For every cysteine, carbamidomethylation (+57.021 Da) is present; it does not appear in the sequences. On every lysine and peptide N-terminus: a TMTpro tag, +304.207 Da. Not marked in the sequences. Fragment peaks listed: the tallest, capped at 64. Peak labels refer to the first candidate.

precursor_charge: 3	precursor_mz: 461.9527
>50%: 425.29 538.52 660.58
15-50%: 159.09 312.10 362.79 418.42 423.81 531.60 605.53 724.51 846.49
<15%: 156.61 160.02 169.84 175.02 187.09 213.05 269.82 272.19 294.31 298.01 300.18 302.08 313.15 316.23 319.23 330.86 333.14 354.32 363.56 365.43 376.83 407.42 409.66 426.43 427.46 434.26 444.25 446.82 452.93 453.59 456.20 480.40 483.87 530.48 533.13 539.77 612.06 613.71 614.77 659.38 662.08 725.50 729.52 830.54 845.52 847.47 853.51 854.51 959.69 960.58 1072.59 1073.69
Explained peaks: y1 +R (175.02); y2 +H (312.10); y2(2+) (156.61); y3 +L (425.29); y4 +L (538.52); y4(2+) (269.82); y5 +W (724.51); y5(2+) (362.79); y6 +E (853.51); y6(2+) (427.46); y7(2+) +I (483.87); b1 +L (418.42); b2 +I (531.60); b3 +E (660.58); b4 +W (846.49); b4(2+) (423.81); b5 +L (959.69); b5(2+) (480.40); b6 +L (1072.59); b7(2+) +H (605.53); y2-18 (294.31); prec-18(3+) (456.20); immonium W (159.09); y3 isotope (426.43); y5 isotope (725.50); b4 isotope (847.47); y6 isotope (854.51); b5 isotope (960.58); b6 isotope (1073.69)
Candidate: LIEWLLHR
Match confidence: confident, 99%
Alternative assignments: none found
Calculated mass: 1382.8359 Da
Explained intensity: 85%
Cleavages seen: 7 of 7
Source protein: Cyclic nucleotide-gated channel beta-1 (Cngb1, E1AZ71)
Protein positions: 282-289
Protein's organism: Mus musculus
Precursor neutral mass: 1382.836 Da
Order not shown by the fragments: none

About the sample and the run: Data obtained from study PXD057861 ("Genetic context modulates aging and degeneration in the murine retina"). In terms of species, the sample is from Mus musculus. Conditions of this sample: material: retina; mixed conditions: nine mouse strains at 4, 12 and 18 months, both sexes, plus pooled carrier channel. Proteins were cut into peptides with trypsin. Peptides were fragmented with CID and the spectra were recorded on Orbitrap Eclipse. Low-resolution MS/MS; allow 0.5 m/z on fragment masses.